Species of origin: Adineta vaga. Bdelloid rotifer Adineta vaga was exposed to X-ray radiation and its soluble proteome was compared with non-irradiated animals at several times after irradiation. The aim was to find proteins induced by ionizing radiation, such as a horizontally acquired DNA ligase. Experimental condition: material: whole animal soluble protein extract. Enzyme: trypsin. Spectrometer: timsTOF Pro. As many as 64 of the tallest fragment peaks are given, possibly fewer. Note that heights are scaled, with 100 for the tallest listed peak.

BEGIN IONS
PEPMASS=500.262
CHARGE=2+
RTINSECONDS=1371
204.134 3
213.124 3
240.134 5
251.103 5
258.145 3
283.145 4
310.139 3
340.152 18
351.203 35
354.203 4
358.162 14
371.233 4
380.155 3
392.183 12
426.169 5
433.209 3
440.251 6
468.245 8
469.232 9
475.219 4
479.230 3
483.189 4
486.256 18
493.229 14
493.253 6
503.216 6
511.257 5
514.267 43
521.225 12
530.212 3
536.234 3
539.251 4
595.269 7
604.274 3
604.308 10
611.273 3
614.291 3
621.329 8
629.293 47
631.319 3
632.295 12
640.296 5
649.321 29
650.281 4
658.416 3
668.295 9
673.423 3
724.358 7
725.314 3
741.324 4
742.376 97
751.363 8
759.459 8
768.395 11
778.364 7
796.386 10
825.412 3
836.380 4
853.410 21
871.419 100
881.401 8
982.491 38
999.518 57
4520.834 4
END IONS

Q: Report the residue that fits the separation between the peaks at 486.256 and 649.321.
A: A difference of 163.065 is observed; it matches tyrosine (Y), residue mass 163.063.

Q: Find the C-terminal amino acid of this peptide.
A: Lysine, written K.

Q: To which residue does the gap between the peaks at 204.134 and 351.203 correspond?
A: The match is phenylalanine (F): gap 147.069, residue mass 147.068.

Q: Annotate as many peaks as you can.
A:
| m/z | ion |
|---|---|
| 204.13 | y2 |
| 240.13 | b2-18 |
| 258.15 | b2 |
| 340.15 | int. ELD-18 |
| 351.20 | y3 |
| 354.20 | b3-17 |
| 358.16 | int. ELD |
| 371.23 | b3 |
| 392.18 | int. LDY |
| 426.17 | int. DYF |
| 468.25 | b4-18 |
| 469.23 | b4-17 |
| 483.19 | int. DYFG |
| 486.26 | b4 |
| 514.27 | y4 |
| 521.23 | int. ELDY |
| 539.25 | int. LDYF |
| 621.33 | a5 |
| 629.29 | y5 |
| 632.30 | b5-17 |
| 649.32 | b5 |
| 742.38 | y6 |
| 768.40 | a6 |
| 796.39 | b6 |
| 825.41 | a7 |
| 836.38 | b7-17 |
| 853.41 | b7 |
| 871.42 | y7 |
| 999.52 | prec |

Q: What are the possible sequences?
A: KELDYFGK
Estimated confidence: 0.99

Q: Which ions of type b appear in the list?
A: b2, b3, b4, b5, b6 and b7.

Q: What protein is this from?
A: Phosphoglycerate kinase (EDS130_LOCUS19870, A0A814P124, Adineta ricciae), residues 200 to 207 (shared; other genes: 5).

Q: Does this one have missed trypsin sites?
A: The peptide has 1, after K1.